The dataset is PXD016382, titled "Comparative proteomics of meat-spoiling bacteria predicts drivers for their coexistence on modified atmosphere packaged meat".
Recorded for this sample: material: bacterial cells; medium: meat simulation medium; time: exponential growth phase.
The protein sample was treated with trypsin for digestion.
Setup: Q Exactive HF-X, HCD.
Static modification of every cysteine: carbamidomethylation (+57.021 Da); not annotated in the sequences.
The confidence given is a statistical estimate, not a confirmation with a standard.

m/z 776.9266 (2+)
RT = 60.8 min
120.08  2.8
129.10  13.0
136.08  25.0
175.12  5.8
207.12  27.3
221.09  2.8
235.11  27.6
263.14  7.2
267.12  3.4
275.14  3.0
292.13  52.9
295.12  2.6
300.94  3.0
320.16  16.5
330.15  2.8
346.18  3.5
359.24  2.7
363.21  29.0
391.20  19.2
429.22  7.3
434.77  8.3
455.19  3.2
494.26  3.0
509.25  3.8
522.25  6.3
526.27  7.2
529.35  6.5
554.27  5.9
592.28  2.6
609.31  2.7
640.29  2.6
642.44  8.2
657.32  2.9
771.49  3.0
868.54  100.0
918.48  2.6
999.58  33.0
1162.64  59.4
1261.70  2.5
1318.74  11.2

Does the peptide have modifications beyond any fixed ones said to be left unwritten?
None.

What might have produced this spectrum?
1) AYGVYMPELGLLAR | 0.99

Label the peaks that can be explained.
175.12 (y1), 359.24 (y3), 529.35 (y5), 642.44 (y6), 771.49 (y7), 868.54 (y8), 434.77 (y8^2+), 999.58 (y9), 1162.64 (y10), 1261.70 (y11), 1318.74 (y12), 235.11 (b2), 292.13 (b3), 391.20 (b4), 554.27 (b5), 207.12 (a2), 363.21 (a4), 526.27 (a5), 221.09 (internal YG), 263.14 (internal VY), 267.12 (internal YM-CO), 295.12 (internal YM), 320.16 (internal YGV), 136.08 (Imm-Y)

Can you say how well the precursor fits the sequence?
Taking 776.9132 as the calculated m/z, the error equals +17.2 ppm.